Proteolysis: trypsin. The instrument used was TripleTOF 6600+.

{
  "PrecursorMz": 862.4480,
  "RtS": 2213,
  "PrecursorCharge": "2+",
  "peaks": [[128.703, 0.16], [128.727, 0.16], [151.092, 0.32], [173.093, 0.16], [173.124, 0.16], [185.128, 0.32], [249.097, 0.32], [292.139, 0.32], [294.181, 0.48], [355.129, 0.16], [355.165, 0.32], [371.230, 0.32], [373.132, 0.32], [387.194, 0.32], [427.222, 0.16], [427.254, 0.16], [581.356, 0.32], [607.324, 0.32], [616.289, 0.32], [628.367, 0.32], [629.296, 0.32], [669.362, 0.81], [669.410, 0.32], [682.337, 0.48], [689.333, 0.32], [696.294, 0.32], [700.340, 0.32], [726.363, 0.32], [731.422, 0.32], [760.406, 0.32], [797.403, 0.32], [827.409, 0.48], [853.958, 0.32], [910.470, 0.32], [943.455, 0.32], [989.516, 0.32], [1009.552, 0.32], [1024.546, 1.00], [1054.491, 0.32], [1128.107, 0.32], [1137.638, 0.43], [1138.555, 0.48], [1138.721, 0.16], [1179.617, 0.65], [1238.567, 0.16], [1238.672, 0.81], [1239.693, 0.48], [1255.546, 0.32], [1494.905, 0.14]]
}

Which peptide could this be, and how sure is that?
LADGETINIQDLFFK
How sure: almost certain, 99%

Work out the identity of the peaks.
m/z 185.128: b2
m/z 294.181: y2
m/z 373.132: internal ADGE
m/z 669.362: y5
m/z 682.337: b7-18
m/z 700.340: b7
m/z 797.403: y6
m/z 1024.546: y8
m/z 1137.638: y9
m/z 1238.672: y10

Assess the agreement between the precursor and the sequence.
Against the calculated m/z of 862.4487, the error is -0.8 ppm.

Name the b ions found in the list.
b2 and b7.